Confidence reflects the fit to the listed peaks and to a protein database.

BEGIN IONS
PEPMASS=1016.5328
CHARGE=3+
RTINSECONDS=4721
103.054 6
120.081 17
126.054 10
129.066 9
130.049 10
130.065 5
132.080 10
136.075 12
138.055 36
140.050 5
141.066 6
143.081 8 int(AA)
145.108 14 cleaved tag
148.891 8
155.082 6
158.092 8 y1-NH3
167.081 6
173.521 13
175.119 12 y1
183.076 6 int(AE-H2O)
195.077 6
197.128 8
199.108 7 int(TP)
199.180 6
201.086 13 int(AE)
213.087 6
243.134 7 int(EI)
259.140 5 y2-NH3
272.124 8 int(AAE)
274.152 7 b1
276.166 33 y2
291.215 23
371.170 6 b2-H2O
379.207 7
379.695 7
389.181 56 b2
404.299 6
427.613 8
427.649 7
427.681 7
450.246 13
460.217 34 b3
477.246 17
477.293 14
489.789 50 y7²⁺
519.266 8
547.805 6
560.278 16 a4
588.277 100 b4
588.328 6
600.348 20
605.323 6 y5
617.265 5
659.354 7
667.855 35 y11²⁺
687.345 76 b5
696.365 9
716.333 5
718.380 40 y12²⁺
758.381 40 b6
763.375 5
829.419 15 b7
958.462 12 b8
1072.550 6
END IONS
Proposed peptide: (itraq4)-EDAQVAAEILEIADTPSGDK(itraq4)TSLETR
Probability: 90%
Alternatives: none close
Calculated monoisotopic mass: 3046.5550 Da
Mass error: +7.1 ppm
Bond coverage: 14 of 25
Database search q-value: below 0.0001
From protein: Annexin A6 (ANXA6, P08133)
Position in protein: 521-546
Precursor neutral mass: 3046.577 Da

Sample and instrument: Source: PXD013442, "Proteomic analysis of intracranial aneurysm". Sample species: Homo sapiens. Sample conditions: material: brain vessel tissue; groups in itraq mix: control and three intracranial aneurysm subgroups (pooled). Digestion of the proteins employed trypsin. The peptide ions were fragmented by HCD; the mass spectrometer was LTQ Orbitrap.